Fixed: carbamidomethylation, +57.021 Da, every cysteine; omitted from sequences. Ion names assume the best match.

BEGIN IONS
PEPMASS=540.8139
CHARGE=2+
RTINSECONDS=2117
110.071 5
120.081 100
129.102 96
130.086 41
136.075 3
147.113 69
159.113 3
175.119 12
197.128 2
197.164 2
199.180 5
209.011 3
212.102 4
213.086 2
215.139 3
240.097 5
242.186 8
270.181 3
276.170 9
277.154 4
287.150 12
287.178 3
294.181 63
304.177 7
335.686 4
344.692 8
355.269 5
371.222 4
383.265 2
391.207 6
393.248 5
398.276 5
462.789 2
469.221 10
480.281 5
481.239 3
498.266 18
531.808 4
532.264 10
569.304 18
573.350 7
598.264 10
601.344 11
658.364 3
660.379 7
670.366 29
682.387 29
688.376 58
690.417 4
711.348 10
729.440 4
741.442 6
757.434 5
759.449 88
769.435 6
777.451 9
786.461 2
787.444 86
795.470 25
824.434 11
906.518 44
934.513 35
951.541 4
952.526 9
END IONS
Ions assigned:
147.113 y1 +K
294.181 y2 +F
393.248 y3 +V
480.281 y4 +S
690.417 y6 +PL
777.451 y7 +S
304.177 b2 +FR
391.207 b3 +S
601.344 b5 +PL
688.376 b6 +S
344.692 b6²⁺
787.444 b7 +V
934.513 b8 +F
129.102 y1-H2O
130.086 y1-NH3
276.170 y2-H2O
277.154 y2-NH3
287.150 b2-NH3
670.366 b6-H2O
335.686 b6-H2O²⁺
769.435 b7-H2O
573.350 a5
660.379 a6
759.449 a7
906.518 a8
531.808 prec-H2O²⁺
120.081 imm. F
Peptide: FRSPLSVFK
Probability: 99%
Modifications: none; Formula: C52H81N13O12; Mass error: +0.4 ppm; Intensity explained: 76%; Cleavages seen: 6 of 8; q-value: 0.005; Source protein: Peptidyl-glycine alpha-amidating monooxygenase (PAM, P19021); Organism: Homo sapiens; Observed mass: 1079.613 Da; Termini: one end was not made by the enzyme

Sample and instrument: The sample derives from Homo sapiens. Conditions of this sample: material: right atrium biopsy; clinical group: mitral valve regurgitation; fraction: 7. Digestion: trypsin. Data were collected with HCD fragmentation on Q Exactive.